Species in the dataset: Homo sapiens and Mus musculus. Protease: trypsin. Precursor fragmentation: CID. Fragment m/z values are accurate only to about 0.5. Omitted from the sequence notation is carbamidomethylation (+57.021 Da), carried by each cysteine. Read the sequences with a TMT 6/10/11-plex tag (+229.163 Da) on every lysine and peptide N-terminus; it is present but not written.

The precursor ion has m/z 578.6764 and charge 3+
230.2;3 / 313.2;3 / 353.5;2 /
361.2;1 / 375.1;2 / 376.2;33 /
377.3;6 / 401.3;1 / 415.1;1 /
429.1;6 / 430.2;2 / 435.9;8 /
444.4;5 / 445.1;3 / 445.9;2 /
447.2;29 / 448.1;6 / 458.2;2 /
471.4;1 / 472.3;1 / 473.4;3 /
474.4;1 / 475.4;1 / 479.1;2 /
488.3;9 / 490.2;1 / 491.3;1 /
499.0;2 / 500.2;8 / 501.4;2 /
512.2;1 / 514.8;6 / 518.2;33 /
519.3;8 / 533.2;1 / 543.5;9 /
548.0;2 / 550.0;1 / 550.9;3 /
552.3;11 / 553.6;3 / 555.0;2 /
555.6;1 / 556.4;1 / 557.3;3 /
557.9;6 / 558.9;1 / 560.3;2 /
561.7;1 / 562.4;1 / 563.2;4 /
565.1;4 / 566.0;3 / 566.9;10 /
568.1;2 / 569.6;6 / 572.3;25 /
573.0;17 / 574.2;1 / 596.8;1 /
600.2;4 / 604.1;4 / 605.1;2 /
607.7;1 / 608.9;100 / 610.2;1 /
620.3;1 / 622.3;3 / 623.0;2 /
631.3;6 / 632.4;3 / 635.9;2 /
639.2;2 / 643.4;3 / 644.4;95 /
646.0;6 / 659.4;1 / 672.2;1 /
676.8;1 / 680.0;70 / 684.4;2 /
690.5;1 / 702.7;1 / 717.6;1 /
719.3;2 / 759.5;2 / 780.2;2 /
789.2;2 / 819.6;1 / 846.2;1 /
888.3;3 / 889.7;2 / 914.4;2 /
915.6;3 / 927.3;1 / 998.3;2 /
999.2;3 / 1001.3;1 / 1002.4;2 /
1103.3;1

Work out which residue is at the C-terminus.
The residue is lysine (K).

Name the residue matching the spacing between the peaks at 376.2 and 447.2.
Taking the difference yields 71.0, in agreement with alanine (A), residue mass 71.0.

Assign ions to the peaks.
376.2: y1 +K | 447.2: y2 +A | 518.2: y3 +A | 631.3: y4 +L | 473.4: y7^2 +VSQ | 445.1: b3 +SGA | 888.3: b8 | 488.3: b9^2 +S | 552.3: b10^2 +Q | 608.9: b11^2 +L | 644.4: b12^2 +A | 680.0: b13^2 +A | 429.1: y2-18 | 500.2: y3-18 | 435.9: b8-18^2 | 543.5: b10-18^2 | 573.0: parent-18^3 | 377.3: y1 13C | 430.2: y2-18 13C | 448.1: y2 13C | 519.3: y3 13C | 632.4: y4 13C

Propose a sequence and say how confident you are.
SGASLGSVSQLAAK
How sure: almost certain, 99%